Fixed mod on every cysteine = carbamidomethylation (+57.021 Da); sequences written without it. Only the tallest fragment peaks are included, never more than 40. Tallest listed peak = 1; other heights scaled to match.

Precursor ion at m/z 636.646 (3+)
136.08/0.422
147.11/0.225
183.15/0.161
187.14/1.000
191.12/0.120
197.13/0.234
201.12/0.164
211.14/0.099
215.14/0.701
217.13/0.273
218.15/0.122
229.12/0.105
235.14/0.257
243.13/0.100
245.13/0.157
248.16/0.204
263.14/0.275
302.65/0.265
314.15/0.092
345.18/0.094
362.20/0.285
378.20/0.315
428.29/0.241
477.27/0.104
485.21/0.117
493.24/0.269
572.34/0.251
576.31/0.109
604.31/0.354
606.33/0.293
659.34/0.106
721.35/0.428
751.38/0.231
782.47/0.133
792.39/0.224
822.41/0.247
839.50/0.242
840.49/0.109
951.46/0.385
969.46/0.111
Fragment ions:
y1	147.11
y2	248.16
y3	362.20
y4	493.24
y5	606.33
y6	721.35
y7	792.39
b2	243.13
b8	969.46
y3-NH3	345.18
b5-H2O	604.31
b6-H2O	751.38
b7-H2O	822.41
b8-H2O	951.46
a2	215.14
DL-CO internal	201.12
DL internal	229.12
LM internal	245.13
HFAE internal	485.21
Top hit: ELEIHFAEFADLMNTK
ID confidence: 99%
Elemental formula: C86H130N20O27S
Matched intensity: 49%
Backbone bonds with an ion: 9 of 15
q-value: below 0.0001
Protein: Lamin dm0 (EmuJ_000973500, A0A068YB74)
Likely co-fragmented peptide: TLYVIPFSM(ox)GPIGSPLAK, charge 3, m/z 636.35; its peaks: y2 218.15, b3 378.20, y4 428.29, b4 477.27, y6 572.34

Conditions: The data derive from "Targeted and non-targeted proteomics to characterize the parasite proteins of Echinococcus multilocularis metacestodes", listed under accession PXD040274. Taxonomy: Echinococcus multilocularis. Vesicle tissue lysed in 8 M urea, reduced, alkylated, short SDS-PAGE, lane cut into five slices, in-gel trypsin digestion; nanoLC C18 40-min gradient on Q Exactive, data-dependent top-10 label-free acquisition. Experimental condition: material: metacestode vesicle tissue; method: nanoLC C18, Q Exactive, data-dependent label-free. Digestion of the proteins employed trypsin. Dissociation method: HCD.